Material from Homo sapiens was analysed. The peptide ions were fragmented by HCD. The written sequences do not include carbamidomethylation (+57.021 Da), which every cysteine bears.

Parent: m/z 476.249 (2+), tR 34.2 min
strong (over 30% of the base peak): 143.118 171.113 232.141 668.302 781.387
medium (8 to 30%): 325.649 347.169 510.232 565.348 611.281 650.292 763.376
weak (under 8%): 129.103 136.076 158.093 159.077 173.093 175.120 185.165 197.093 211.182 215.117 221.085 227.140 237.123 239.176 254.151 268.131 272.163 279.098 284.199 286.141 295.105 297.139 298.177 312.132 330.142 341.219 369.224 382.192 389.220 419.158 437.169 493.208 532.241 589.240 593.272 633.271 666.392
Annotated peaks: {"175.120": "y1+ +R", "232.141": "y2+ +G", "347.169": "y3+ +D", "510.232": "y4+ +Y", "611.281": "y5+ +T", "668.302": "y6+ +G", "781.387": "y7+ +I", "171.113": "b2+ +AV", "284.199": "b3+ +I", "341.219": "b4+ +G", "158.093": "y1-NH3+", "215.117": "y2-NH3+", "330.142": "y3-NH3+", "493.208": "y4-NH3+", "593.272": "y5-H2O+", "297.139": "y5-H2O++", "650.292": "y6-H2O+", "325.649": "y6-H2O++", "763.376": "y7-H2O+", "382.192": "y7-H2O++", "143.118": "a2+", "159.077": "int(GT)", "254.151": "int(IGT-H2O)", "272.163": "int(IGT)", "279.098": "int(YD)", "437.169": "int(GTYD)", "136.076": "immonium Y"}
Assignment: AVIGTYDGR
Confidence: 99%
Lower-ranked matches: none
Modified residues: none | Calculated monoisotopic mass: 950.4821 Da | Share of listed intensity explained: 90% | Bond coverage: 7 of 8 | Measured neutral mass: 950.483 Da